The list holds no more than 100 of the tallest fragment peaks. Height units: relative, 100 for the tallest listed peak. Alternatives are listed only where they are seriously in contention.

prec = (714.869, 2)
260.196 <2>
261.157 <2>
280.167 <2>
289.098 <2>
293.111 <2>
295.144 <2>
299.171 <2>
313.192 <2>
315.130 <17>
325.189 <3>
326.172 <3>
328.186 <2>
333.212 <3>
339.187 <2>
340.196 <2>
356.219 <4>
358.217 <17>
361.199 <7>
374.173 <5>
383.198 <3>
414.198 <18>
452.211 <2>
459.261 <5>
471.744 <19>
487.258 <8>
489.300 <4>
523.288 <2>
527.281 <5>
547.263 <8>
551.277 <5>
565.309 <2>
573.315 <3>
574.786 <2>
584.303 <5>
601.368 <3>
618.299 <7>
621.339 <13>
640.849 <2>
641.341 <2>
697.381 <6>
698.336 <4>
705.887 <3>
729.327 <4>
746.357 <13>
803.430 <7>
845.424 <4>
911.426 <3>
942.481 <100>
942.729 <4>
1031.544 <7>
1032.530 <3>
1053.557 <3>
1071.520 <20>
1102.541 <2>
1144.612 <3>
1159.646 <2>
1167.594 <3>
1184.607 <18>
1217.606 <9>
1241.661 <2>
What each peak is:
mz,ion
299.171,internal-VQA
325.189,internal-PVQ
326.172,internal-EPV
356.219,internal-LLE
358.217,b(3)
361.199,y(2)
459.261,a(4)
471.744,y(8) 2+
487.258,b(4)
547.263,y(4)
618.299,y(5)
729.327,y(6)-NH3
746.357,y(6)
845.424,y(7)
942.481,y(8)
1071.520,y(9)
1184.607,y(10)
Matches: {"MLLEPVQAGEWR": 0.99}
Modified residues: none
Elemental formula: C64H101N17O18S
Cleavages seen: 8 of 11
Taxon: Myxococcus xanthus
Residues the ladder does not order: M1-L2, G9-E10, W11-R12

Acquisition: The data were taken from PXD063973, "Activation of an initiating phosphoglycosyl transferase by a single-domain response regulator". Taxonomy: Myxococcus xanthus DK 1622. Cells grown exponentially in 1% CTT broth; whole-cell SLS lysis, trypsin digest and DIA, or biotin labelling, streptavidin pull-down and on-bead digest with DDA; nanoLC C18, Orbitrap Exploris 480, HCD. The sample: strain: DK1622 background; material: cells. Digested with trypsin. Peptides were fragmented with HCD and the spectra were recorded on Orbitrap Exploris 480.